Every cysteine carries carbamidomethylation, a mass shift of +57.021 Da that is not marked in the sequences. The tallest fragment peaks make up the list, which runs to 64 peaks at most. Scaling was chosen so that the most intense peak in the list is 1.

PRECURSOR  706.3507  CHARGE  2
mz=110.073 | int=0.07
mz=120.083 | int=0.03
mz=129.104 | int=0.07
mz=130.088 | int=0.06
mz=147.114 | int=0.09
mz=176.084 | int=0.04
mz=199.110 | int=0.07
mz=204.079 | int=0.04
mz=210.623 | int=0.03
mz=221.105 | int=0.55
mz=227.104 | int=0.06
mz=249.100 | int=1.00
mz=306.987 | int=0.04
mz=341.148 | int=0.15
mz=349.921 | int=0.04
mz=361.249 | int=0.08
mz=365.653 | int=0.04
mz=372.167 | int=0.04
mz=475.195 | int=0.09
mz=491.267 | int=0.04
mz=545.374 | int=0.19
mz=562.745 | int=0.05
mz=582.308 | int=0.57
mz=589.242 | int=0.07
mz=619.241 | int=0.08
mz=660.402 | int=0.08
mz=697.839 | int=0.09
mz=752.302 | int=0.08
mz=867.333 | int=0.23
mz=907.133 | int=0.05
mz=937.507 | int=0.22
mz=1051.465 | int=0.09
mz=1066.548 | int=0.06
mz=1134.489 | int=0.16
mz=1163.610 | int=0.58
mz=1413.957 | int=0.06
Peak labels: imm H 110.073 | y1-H2O 129.104 | y1-NH3 130.088 | y1 147.114 | internal PE-CO 199.110 | a2 221.105 | internal PE 227.104 | b2 249.100 | internal PEN 341.148 | y3 361.249 | b4 475.195 | y5 545.374 | y10++ 582.308 | b5 589.242 | internal PENYD 619.241 | y6 660.402 | prec-NH3++ 697.839 | b6 752.302 | b7 867.333 | y8 937.507 | b9 1051.465 | y9 1066.548 | b10-H2O 1134.489 | y10 1163.610
Top candidate: [Gln->pyro-Glu]-QHPENYDLATLK
Confidence: 99%
Formula: C63H94N16O21
Precursor error: +6.3 ppm
Intensity explained: 90%
Bonds covered: 8 of 11
Observed mass: 1410.687 Da

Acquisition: Derived from Homo sapiens. Tandem mass spectra were obtained by HCD.